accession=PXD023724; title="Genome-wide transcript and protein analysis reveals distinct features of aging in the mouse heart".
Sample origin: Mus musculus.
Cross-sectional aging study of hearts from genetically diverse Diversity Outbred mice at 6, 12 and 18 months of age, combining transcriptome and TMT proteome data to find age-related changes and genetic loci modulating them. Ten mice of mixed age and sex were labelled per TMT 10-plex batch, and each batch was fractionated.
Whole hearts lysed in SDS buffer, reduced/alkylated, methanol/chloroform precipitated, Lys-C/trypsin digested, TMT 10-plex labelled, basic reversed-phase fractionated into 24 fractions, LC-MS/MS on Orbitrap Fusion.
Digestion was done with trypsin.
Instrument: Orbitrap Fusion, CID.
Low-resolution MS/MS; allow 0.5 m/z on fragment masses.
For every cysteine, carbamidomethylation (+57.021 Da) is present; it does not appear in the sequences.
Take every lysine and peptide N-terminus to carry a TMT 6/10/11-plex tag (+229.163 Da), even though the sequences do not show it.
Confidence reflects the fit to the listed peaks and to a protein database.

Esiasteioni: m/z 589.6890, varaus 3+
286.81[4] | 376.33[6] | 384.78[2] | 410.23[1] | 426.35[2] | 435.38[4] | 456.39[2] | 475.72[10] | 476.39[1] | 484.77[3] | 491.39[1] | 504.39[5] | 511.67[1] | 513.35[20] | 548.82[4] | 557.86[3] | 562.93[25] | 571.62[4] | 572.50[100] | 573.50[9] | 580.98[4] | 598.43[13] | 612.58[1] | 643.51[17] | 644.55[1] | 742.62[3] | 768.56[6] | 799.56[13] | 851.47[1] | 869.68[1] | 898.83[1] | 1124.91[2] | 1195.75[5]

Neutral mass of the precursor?
It comes to 1766.045 Da, via (m/z − 1.00728) × 3.

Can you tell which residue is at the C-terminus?
Lysine [K].

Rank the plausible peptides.
* SHSAGVTVGVAPVK (prob. 0.99)

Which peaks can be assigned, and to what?
  286.81 y3++
  376.33 y1
  435.38 b7++
  475.72 b8-H2O++
  504.39 b9-H2O++
  513.35 a3 or b9++
  562.93 b10++
  572.50 y3
  573.50 y3 isotope
  598.43 b11++
  643.51 y4
  644.55 y4 isotope
  742.62 y5
  768.56 b6
  799.56 y6
  1195.75 b11

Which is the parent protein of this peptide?
Complement component C8 alpha chain (C8a, Q8K182), residues 245 to 258.